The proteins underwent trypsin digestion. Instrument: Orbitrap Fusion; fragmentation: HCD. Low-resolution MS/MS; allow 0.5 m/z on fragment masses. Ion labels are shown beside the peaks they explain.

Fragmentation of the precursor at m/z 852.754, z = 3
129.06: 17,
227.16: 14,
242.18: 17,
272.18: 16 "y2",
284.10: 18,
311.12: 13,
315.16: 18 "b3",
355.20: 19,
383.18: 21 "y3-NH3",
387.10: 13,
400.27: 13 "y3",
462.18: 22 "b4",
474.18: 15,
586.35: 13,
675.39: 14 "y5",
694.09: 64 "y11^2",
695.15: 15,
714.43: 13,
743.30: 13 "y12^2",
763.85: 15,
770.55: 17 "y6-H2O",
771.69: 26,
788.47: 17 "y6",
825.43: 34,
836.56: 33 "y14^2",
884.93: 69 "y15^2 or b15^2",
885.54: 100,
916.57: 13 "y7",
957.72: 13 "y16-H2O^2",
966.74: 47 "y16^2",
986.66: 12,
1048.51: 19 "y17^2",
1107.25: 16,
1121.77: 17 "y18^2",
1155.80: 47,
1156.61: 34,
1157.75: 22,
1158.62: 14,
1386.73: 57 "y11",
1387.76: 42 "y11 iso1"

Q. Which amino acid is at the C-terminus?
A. The residue is arginine (R).

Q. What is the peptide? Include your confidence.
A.
#1 NSLM[+15.9949]YYPEGVPDEEQLFKKPR - confident

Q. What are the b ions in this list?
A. b3 and b4.

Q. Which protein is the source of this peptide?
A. Splicing factor ESS-2 homolog (ESS2, Q96DF8), residues 222 to 242.

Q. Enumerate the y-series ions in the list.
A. y2, y3, y5, y6, y7, y11, y12, y14, y16, y17 and y18.

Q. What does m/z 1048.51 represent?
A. The annotation at m/z 1048.51 is y17^2, which stands for the last 17 residues (YYPEGVPDEEQLFKKPR), charge 2+.